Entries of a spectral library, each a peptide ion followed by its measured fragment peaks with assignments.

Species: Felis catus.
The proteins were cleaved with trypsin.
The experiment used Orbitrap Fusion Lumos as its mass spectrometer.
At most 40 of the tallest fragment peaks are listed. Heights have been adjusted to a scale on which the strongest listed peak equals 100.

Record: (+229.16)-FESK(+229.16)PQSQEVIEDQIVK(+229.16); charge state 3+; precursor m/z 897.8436
230.169,63 [tag ion]
376.275,56 [y1]
447.254,17
461.791,10
475.343,45 [y2]
475.788,15 [b4^2+]
506.279,16 [b2]
588.344,13 [b6^2+]
588.426,19 [y3]
631.859,11 [b7^2+]
681.893,13
690.355,24
695.888,36 [b8^2+]
716.484,34 [y4]
746.412,22
748.361,17
760.409,100 [b9^2+]
777.387,57
795.948,20
799.420,9
809.944,61 [b10^2+]
831.511,23 [y5]
849.407,10
857.977,9 [b11-NH3^2+]
866.485,36 [b11^2+]
890.470,36
891.838,16 [parent-H2O^3+]
931.004,21 [b12^2+]
950.567,11 [b4]
960.552,32 [y6]
988.520,44 [b13^2+]
997.030,9
1003.551,16
1052.548,23 [b14^2+]
1073.637,24 [y7]
1109.085,9 [b15^2+]
1109.595,14 [b15^2+ isotope]
1158.626,9 [b16^2+]
1172.698,12 [y8]
1267.191,15
Chance of being right: 0.99

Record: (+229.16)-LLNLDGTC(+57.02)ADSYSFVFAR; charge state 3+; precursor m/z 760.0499
110.071,47
120.080,54 [immonium F]
133.042,36 [immonium C(cam)]
136.075,67 [immonium Y]
158.092,20 [y1-NH3]
159.091,36
175.118,35 [y1]
213.086,18
230.169,100 [tag ion]
248.180,18
343.253,45 [b1]
376.274,89
393.222,28 [y3]
432.141,26
433.296,23
456.336,28 [b2]
473.326,89
505.316,24
506.319,26
531.210,29
570.379,89 [b3]
601.382,18
634.024,18
639.360,29 [y5]
643.352,17
683.461,28 [b4]
726.390,65 [y6]
735.401,18
742.449,18
798.489,63 [b5]
855.507,49 [b6]
889.452,45 [y7]
938.546,18 [b7-H2O]
956.556,39 [b7]
976.484,65 [y8]
1076.576,18
1079.534,17
1091.510,71 [y9]
1162.547,38 [y10]
1322.573,23 [y11]
Chance of being right: 0.99

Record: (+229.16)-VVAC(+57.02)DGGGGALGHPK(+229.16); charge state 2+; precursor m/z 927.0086
110.071,4 [immonium H]
149.511,4
174.530,3
185.387,4
230.170,30 [tag ion]
257.733,4
268.812,4
301.243,12 [a1]
329.238,24 [b1]
376.276,6 [y1]
428.307,15 [b2]
473.328,100 [y2]
499.343,9 [b3]
605.821,4
610.388,5 [y3]
659.372,4 [b4]
667.410,8 [y4]
676.848,7
774.401,30 [b5]
888.444,5 [b7]
894.934,7
917.992,6
1002.487,8 [b9]
1052.455,5
1073.522,14 [b10]
1079.618,19 [y10]
1186.608,13 [b11]
1243.628,16 [b12]
1263.273,4
1278.023,5
1336.703,6
1352.698,14 [a13]
1354.662,5 [y12]
1380.686,24 [b13]
1408.407,4
1425.719,10 [y13]
1524.769,10 [y14]
1694.881,7
1696.879,8
1697.904,5
Chance of being right: 0.99

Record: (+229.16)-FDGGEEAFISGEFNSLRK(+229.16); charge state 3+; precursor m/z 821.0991
120.080,57 [immonium F]
175.118,23
223.106,25
230.169,63 [tag ion]
251.101,17
376.273,20 [y1]
445.733,18
492.263,50 [b2]
497.303,30 [y6^2+]
574.262,32
621.340,17
628.339,17
708.409,27
728.334,22
735.344,30 [b5]
744.431,23
789.402,18
799.442,17 [y12^2+]
807.421,17
815.092,22 [parent-H2O^3+]
857.518,20
863.968,18 [y13^2+]
864.383,22 [b6]
902.477,17
935.423,69 [b7]
984.964,34
985.471,100
985.992,36
1020.576,19
1021.575,26
1043.014,23 [y17^2+]
1046.553,17
1052.503,23
1082.486,42 [b8]
1150.620,25
1152.068,24
1153.069,88
1249.666,17 [y9-NH3]
1266.687,40 [y9]
1278.672,38
Chance of being right: 0.99